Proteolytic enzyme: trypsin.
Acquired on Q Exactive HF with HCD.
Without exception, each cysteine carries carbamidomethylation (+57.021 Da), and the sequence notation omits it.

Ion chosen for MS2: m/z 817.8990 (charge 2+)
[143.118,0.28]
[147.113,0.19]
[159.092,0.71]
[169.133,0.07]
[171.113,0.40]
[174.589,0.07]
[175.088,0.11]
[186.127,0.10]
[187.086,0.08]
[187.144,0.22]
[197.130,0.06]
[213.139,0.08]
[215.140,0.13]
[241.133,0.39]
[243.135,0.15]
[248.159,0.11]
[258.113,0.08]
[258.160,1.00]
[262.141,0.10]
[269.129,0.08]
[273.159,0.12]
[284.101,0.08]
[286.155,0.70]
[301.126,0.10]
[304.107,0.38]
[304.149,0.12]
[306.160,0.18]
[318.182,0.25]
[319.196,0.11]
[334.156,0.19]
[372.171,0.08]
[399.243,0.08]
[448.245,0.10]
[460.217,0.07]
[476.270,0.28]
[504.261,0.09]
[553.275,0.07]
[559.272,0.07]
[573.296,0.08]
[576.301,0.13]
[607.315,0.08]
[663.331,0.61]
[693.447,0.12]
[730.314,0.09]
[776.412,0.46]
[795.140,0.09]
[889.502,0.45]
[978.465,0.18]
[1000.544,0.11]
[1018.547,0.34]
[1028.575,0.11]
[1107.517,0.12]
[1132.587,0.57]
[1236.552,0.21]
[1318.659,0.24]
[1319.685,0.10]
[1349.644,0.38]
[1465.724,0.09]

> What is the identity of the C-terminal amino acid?
Lysine [K].

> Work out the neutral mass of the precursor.
Result 1633.783 Da; calc: (m/z − 1.00728) × 2.

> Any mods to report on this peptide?
No.

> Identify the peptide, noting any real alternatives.
WVIEEANWMTLDK
ID confidence: confident

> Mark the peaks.
y1+ (147.113) | W immonium (159.092) | a2+ (258.160) | y2+ (262.141) | b2+ (286.155) | b3+ (399.243) | y4+ (476.270) | y5+ (607.315) | y8+ (978.465) | y9+ (1107.517) | y10+ (1236.552) | y11+ (1349.644)
Probably mixed in: VAFWNELLSQEATK, 2+, precursor 818.42. Ions: b2+ (171.113) | y2+ (248.159) | b3+ (318.182) | y3+ (319.196) | b4+ (504.261) | y5+ (576.301) | y6+ (663.331) | y7+ (776.412) | y8+ (889.502) | y9+ (1018.547) | y10+ (1132.587) | y11+ (1318.659)